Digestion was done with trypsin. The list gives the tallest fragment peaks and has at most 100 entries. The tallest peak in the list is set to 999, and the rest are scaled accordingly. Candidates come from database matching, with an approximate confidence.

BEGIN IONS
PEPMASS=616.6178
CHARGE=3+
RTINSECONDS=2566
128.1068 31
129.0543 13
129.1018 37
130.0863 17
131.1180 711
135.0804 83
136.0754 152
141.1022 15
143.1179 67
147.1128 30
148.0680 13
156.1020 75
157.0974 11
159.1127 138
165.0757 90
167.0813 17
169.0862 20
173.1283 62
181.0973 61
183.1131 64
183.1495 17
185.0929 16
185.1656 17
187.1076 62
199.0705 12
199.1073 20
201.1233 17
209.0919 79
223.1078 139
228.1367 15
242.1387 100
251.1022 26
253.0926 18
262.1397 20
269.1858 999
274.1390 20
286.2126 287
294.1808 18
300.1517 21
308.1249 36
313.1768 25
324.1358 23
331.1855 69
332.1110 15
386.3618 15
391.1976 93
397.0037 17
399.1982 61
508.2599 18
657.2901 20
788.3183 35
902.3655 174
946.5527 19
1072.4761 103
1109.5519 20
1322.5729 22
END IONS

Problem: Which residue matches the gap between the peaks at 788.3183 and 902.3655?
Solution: The distance between the peaks is 114.0472, which fits the residue mass of asparagine (N), 114.0429.

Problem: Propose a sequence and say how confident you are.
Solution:
#1 EPLSVSYGINMEEHDK [high, 90%]

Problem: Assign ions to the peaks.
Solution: y_1-H2O = 129.10; y_1-NH3 = 130.09; imm Y = 136.08; y_1 = 147.11; a_2 = 199.11; b_2-H2O = 209.09; y_2 = 262.14; y_3 = 399.20; y_5 = 657.29; y_6 = 788.32; y_7 = 902.37; y_9 = 1072.48; y_11 = 1322.57

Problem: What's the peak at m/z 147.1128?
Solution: What appears at m/z 147.1128 is y_1, namely the last residue (K), charge 1+.